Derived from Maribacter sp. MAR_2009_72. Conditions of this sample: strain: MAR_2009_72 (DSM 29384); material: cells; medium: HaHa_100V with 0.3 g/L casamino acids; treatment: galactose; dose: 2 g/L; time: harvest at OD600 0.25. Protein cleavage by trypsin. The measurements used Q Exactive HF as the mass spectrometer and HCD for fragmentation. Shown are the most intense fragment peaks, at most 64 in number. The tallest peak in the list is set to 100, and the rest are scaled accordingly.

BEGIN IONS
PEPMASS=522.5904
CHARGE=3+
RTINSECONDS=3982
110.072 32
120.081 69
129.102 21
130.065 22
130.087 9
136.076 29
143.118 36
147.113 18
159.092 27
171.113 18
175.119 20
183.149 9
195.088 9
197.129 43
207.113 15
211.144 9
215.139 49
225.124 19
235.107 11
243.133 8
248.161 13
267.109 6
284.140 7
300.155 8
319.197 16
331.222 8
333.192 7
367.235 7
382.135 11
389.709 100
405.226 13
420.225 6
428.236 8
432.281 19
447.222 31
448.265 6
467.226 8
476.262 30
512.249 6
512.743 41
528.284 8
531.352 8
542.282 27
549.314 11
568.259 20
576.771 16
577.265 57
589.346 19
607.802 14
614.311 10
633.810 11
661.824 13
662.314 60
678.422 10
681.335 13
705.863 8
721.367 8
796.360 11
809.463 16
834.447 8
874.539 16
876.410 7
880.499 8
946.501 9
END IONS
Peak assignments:
- y_1 +R, 175.119
- y_2 +R, 331.222
- y_5^2 +FWN, 389.709
- y_6^2 +N(deam), 447.222
- y_7^2 +M, 512.743
- y_8^2 +E, 577.265
- y_9^2 +L, 633.810
- y_10^2 +G, 662.314
- b_2 +EL, 243.133
- b_3 +G, 300.155
- b_5 +LE, 542.282
- y_3-NH3, 428.236
- y_4-NH3, 614.311
- y_6-NH3, 876.410
- y_8-H2O^2, 568.259
- b_2-H2O, 225.124
- a_2, 215.139
- internal LG-CO, 143.118
- internal LG, 171.113
- imm. F, 120.081
- imm. W, 159.092
Putative peptide: ELGLEMN(deam)FWNRR (prob. 0.99)
Mass error: +2.4 ppm
Bonds covered: 8 of 11
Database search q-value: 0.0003
Observed mass: 1564.749 Da
Order not shown by the fragments: E1-L2, F8-N10